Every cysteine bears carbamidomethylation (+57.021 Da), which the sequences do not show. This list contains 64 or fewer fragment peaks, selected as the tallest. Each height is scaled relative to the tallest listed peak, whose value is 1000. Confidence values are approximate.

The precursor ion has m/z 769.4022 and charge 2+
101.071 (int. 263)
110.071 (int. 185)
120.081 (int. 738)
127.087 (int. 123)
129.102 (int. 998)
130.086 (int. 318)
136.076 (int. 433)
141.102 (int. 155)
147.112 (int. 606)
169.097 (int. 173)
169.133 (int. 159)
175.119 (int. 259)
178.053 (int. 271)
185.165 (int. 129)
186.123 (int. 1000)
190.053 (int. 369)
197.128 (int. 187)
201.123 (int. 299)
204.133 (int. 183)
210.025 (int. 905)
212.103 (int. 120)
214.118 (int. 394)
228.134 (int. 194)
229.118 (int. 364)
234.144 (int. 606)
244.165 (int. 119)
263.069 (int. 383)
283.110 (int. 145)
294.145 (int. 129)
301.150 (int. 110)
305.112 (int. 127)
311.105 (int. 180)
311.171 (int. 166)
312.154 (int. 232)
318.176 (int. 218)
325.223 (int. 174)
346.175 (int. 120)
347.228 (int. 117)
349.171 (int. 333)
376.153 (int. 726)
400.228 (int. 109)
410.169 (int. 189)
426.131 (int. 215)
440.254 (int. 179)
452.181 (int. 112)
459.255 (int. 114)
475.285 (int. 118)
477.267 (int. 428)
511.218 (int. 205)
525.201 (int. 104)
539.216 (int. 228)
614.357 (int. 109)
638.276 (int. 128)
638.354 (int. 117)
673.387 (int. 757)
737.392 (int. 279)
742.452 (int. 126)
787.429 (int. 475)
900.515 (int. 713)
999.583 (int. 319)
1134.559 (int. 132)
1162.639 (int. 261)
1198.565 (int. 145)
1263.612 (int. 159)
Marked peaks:
y1 +K: 147.112
y2 +S: 234.144
y3 +D: 349.171
y4 +K: 477.267
y6 +PV: 673.387
y7 +N: 787.429
y8 +L: 900.515
y9 +V: 999.583
y10 +Y: 1162.639
b2 +LD: 229.118
b3 +M[+15.9949]: 376.153
b4 +Y: 539.216
y1-H2O: 129.102
y1-NH3: 130.086
y4-H2O: 459.255
b3-CH4SO: 312.154
a2: 201.123
a4: 511.218
int(NPV): 311.171
int(PVK): 325.223
int(DM[+15.9949]Y): 426.131
int(DM[+15.9949]YV): 525.201
immonium Y: 136.076
Proposed sequence: LDM[+15.9949]YVLNPVKDSK
How sure: confident, 99%
Molecular formula: C68H112N16O22S
Theoretical neutral mass: 1536.7858 Da
Precursor error: +2.6 ppm
Explained intensity: 49%
From protein: Microtubule-associated protein 1A (MAP1A, P78559)
Taxon: Homo sapiens
Observed mass: 1536.790 Da
Stretches of unproven order: L1-D2, P8-V9

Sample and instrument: The sample was taken from Homo sapiens. The sample: run type: fraction series; material: post-mortem brain tissue; clinical group: dementia; fraction: ERLIC fraction 06. Protein cleavage by trypsin. Peptide fragmentation: HCD.